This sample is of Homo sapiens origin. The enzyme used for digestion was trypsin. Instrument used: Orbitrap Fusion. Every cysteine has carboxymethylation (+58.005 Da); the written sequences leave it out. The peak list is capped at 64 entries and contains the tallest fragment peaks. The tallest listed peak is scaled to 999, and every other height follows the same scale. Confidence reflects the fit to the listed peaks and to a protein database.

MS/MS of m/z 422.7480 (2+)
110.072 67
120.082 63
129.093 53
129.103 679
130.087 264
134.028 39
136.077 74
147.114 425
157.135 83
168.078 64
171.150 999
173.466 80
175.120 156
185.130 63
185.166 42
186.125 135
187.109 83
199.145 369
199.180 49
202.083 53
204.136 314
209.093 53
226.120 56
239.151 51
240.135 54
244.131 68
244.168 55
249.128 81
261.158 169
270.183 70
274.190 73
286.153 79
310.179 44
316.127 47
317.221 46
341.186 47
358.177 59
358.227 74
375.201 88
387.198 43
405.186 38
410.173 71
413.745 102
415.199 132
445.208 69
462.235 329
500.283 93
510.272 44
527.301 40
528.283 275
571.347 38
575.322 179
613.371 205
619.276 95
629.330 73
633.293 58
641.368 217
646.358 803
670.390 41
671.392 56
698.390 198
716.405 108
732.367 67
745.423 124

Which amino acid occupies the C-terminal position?
K, that is, lysine.

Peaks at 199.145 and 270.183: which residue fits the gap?
Gap of 71.038 observed, consistent with residue mass 71.037 for alanine (A).

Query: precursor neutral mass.
A neutral mass of 843.481 Da follows from (m/z − 1.00728) × 2.

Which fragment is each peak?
[(147.114, "y(1)"), (261.158, "y(2)"), (375.201, "y(3)"), (462.235, "y(4)"), (575.322, "y(5)"), (646.358, "y(6)"), (745.423, "y(7)"), (199.145, "b(2)"), (270.183, "b(3)"), (698.390, "b(7)"), (129.103, "y(1)-H2O"), (130.087, "y(1)-NH3"), (244.131, "y(2)-NH3"), (358.177, "y(3)-NH3"), (445.208, "y(4)-NH3"), (629.330, "y(6)-NH3"), (171.150, "a(2)"), (670.390, "a(7)"), (413.745, "prec-H2O²⁺"), (157.135, "int. AL-CO"), (185.130, "int. AL"), (202.083, "int. SN"), (316.127, "int. SNN")]

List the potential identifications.
#1 VVALSNNK (prob. 99%)
Apparently also in the isolation window: ERELLGK (2+), giving y(2) 204.136, b(2) 286.153, y(3) 317.221, b(3) 415.199, b(4) 528.283, b(5) 641.368